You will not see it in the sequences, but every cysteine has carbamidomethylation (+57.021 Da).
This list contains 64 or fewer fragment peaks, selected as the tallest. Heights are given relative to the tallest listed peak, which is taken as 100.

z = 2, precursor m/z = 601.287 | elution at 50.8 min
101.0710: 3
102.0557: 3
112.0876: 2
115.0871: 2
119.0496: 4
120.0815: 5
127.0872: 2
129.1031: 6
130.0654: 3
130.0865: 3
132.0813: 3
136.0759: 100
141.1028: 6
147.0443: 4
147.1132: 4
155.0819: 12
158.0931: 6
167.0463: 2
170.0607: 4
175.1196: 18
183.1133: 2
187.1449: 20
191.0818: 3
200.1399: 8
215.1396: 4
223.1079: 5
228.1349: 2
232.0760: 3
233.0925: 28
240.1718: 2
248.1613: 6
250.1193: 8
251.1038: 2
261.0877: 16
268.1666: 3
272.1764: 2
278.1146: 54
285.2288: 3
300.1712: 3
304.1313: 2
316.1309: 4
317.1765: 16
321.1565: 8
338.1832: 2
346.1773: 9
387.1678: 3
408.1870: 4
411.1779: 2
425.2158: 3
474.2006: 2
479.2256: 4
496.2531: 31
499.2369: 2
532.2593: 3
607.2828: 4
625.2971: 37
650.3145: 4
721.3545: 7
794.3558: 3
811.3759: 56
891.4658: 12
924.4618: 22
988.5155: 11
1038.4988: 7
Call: YNIWEASYR
Probability: 0.99
Elemental formula: C56H76N14O16
Monoisotopic mass: 1200.5564 Da
Neutral mass: 1200.559 Da
Fragment matches:
101.0710: 3 (?)
102.0557: 3 (immonium E)
112.0876: 2 (immonium R-NH3)
115.0871: 2 (?)
119.0496: 4 (?)
120.0815: 5 (?)
127.0872: 2 (?)
129.1031: 6 (?)
130.0654: 3 (?)
130.0865: 3 (?)
132.0813: 3 (?)
136.0759: 100 (immonium Y)
141.1028: 6 (?)
147.0443: 4 (?)
147.1132: 4 (?)
155.0819: 12 (?)
158.0931: 6 (y1-NH3)
167.0463: 2 (?)
170.0607: 4 (?)
175.1196: 18 (y1)
183.1133: 2 (?)
187.1449: 20 (?)
191.0818: 3 (?)
200.1399: 8 (int(NI-CO))
215.1396: 4 (?)
223.1079: 5 (int(SY-CO))
228.1349: 2 (int(NI))
232.0760: 3 (?)
233.0925: 28 (int(SY-H2O))
240.1718: 2 (?)
248.1613: 6 (?)
250.1193: 8 (a2)
251.1038: 2 (int(SY))
261.0877: 16 (b2-NH3)
268.1666: 3 (?)
272.1764: 2 (int(IW-CO))
278.1146: 54 (b2)
285.2288: 3 (?)
300.1712: 3 (int(IW))
304.1313: 2 (?)
316.1309: 4 (int(WE))
317.1765: 16 (?)
321.1565: 8 (y2-NH3)
338.1832: 2 (y2)
346.1773: 9 (?)
387.1678: 3 (int(WEA))
408.1870: 4 (y3-NH3)
411.1779: 2 (?)
425.2158: 3 (y3)
474.2006: 2 (int(WEAS))
479.2256: 4 (y4-NH3)
496.2531: 31 (y4)
499.2369: 2 (?)
532.2593: 3 (?)
607.2828: 4 (y5-H2O)
625.2971: 37 (y5)
650.3145: 4 (?)
721.3545: 7 (?)
794.3558: 3 (y6-NH3)
811.3759: 56 (y6)
891.4658: 12 (?)
924.4618: 22 (y7)
988.5155: 11 (?)
1038.4988: 7 (y8)

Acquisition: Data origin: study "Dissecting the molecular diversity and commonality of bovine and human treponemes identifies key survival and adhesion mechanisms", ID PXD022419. The sample: material: cell pellet. For digestion, trypsin was used. The data come from Q Exactive.